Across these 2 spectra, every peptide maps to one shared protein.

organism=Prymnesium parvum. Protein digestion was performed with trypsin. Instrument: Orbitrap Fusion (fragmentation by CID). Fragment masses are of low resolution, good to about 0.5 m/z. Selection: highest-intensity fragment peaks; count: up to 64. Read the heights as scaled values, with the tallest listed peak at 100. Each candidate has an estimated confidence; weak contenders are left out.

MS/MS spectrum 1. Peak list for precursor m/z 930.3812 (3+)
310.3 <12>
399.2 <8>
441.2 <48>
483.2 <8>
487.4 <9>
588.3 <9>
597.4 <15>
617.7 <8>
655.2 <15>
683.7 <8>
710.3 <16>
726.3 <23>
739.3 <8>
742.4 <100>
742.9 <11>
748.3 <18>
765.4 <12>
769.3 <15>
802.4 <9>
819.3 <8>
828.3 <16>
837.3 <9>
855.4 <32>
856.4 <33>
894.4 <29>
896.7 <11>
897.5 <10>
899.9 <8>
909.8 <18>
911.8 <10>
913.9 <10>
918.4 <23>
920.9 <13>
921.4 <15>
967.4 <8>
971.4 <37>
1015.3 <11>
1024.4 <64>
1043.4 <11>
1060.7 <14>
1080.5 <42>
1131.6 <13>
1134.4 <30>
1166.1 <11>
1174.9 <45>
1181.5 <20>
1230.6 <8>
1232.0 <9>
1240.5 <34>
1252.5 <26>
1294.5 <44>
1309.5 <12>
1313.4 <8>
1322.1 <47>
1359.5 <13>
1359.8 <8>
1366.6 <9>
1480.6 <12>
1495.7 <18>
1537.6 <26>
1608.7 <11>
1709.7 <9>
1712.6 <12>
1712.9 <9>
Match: DLHAEC[Carbamidomethyl]PAWTAGGEC[Carbamidomethyl]YDNPGFMYK
Conf.: very strong
Matched peaks:
y6+	742.4
b18++	1024.4
y3+	441.2
b23++	1322.1
b21++	1174.9
y10+	1294.5
b9+	1080.5
y8+	971.4
b22++	1240.5
y7+	856.4
y15++	855.4
y9+	1134.4
b8+	894.4
b11+	1252.5
y13+	1537.6
b6+	726.3
b10+	1181.5
b14++	748.3
b14+	1495.7
b16++	909.8
b15++	828.3
b12++	655.2
y13++	769.3
b12+	1309.5
y12+	1480.6
y2+	310.3
b21-H2O++	1166.1
y14+	1608.7
y4+	588.3
b13+	1366.6
y15+	1709.7
b13++	683.7
b17++	967.4

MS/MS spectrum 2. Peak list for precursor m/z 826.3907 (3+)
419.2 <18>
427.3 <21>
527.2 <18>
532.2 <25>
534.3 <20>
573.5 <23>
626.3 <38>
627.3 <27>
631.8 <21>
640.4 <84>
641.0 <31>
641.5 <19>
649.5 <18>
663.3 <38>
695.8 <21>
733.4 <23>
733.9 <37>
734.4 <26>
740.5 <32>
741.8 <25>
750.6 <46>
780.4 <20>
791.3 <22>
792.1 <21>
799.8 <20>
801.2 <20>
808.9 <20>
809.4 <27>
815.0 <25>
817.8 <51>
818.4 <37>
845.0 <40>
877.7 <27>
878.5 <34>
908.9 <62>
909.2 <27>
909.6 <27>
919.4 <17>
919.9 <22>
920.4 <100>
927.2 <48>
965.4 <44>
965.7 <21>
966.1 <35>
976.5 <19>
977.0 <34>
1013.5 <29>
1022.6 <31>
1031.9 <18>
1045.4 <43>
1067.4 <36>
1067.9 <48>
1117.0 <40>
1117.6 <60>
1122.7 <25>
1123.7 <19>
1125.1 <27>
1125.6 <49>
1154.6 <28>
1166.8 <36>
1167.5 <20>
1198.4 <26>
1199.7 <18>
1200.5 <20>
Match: TQC[Carbamidomethyl]HIWADADEC[Carbamidomethyl]LHNPIAVVK
Conf.: very strong
Matched peaks:
b5+ or y11++	640.4
y6+	626.3
b18++	1067.4
y7+	740.5
b6-NH3+	809.4
y8+	877.7
b10+	1198.4
y13++	733.4
y14++	791.3
y16++	919.9
b13-H2O++	792.1
b13++	801.2
y17++	976.5
b17++	1031.9
b4+	527.2

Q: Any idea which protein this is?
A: ShKT domain-containing protein (AB1Y20_023137, A0AB34JDI6).

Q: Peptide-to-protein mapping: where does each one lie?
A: DLHAECPAWTAGGECYDNPGFMYK (135-158), TQCHIWADADECLHNPIAVVK (179-199).

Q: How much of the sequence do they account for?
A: 18% of the protein: 45 of 256 residues.